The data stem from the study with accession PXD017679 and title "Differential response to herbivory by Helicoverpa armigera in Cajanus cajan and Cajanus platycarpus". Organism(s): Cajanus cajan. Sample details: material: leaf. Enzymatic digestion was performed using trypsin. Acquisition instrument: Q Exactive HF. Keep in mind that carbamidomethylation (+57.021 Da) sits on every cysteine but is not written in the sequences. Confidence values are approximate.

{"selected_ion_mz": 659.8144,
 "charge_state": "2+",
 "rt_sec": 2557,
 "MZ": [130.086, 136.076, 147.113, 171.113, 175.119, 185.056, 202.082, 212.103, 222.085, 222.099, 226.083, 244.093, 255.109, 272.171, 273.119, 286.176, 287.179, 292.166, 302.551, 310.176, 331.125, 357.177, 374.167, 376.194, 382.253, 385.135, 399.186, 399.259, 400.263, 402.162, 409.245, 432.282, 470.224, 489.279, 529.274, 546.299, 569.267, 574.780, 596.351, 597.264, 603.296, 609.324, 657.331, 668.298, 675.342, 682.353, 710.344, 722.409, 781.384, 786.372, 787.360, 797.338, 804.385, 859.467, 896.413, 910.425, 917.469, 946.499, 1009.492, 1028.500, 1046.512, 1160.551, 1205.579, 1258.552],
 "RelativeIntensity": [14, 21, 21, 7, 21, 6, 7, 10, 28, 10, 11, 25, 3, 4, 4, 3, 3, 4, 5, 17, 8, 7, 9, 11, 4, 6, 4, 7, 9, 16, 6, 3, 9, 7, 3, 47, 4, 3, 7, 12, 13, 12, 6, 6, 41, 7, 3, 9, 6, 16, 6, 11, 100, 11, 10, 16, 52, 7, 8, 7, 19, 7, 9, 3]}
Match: ASNEIEEGLSNR
Confidence in the match: near certain
Other candidates: none
Precursor mass error: -1.4 ppm | Backbone bonds with an ion: 9 of 11 | From protein: Uroporphyrinogen-III synthase (KK1_019138, A0A151TBW8) | Protein's organism: Cajanus cajan | Precursor neutral mass: 1317.614 Da | Order taken from the database: A1-S2, S10-N11
Fragment ions:
- 175.119: y1
- 376.194: y3
- 489.279: y4
- 546.299: y5
- 675.342: y6
- 804.385: y7
- 917.469: y8
- 1046.512: y9
- 1160.551: y10
- 273.119: b3
- 402.162: b4
- 529.274: y5-17
- 657.331: y6-18
- 786.372: y7-18
- 787.360: y7-17
- 1028.500: y9-18
- 255.109: b3-18
- 385.135: b4-17
- 374.167: a4
- 202.082: int(SN)
- 226.083: int(NE-18)
- 244.093: int(NE)
- 331.125: int(SNE)
- 357.177: int(NEI)
Likely interfering peptide: IGSDSHLAEVYK (2+), giving y1 147.113, b2 171.113, y2 310.176, y3 409.245, b6 597.264, y5 609.324, b7 710.344, y6 722.409, b8 781.384, y7 859.467, b9 910.425, y8 946.499, b10 1009.492, y11 1205.579